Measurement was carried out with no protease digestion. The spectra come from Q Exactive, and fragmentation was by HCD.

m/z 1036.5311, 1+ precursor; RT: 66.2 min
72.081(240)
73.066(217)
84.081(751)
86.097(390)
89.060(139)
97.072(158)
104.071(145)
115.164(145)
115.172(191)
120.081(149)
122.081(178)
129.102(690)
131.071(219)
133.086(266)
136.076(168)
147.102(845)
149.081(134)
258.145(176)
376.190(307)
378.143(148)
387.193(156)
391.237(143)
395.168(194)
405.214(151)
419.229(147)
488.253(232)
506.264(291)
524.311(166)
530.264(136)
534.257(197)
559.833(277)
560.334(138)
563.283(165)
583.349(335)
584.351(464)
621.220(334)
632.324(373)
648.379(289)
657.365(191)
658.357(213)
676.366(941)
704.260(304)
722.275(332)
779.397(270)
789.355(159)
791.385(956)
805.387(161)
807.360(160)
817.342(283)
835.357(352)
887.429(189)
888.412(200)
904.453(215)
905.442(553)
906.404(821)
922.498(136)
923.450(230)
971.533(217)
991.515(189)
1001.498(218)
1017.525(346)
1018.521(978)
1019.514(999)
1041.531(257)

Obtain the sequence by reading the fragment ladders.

Charge 1+ and m/z 1036.5311 put the neutral mass of the precursor at 1035.524 Da.

b series, read from the N-terminus, beginning at a proton (1.007):
b2 258.145: +257.138 = possibly E + K, or R + T (order not shown)
b3 405.214: +147.069 = F
b4 506.264: +101.050 = T
b5 563.283: +57.019 = G
b6 676.366: +113.083 = L/I
b7 791.385: +115.019 = D
b8 905.442: +114.057 = N
(MH+ - H2O) less the final b ion: 113.08 = L/I

Partial sequence: [257.138 Da]FTGLDNL. Any L could be I.

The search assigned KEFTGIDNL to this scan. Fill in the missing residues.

KE weighs 257.138, for the gap of 257.138.
Total: 1035.524 Da calculated, 1035.524 Da from the precursor.

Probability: 0.99
Explained peaks: 1019.51 = parent-NH3, 1018.52 = parent-H2O, 791.39 = b7, 676.37 = b6, 84.08 = imm(K-NH3), 905.44 = b8, 86.10 = imm(L/I), 632.32 = y6, 506.26 = b4, 779.40 = y7, 488.25 = b4-H2O, 658.36 = b6-H2O, 888.41 = b8-NH3, 887.43 = b8-H2O, 258.15 = b2, 563.28 = b5, 405.21 = b3, 120.08 = imm(F), 419.23 = int(FTGI)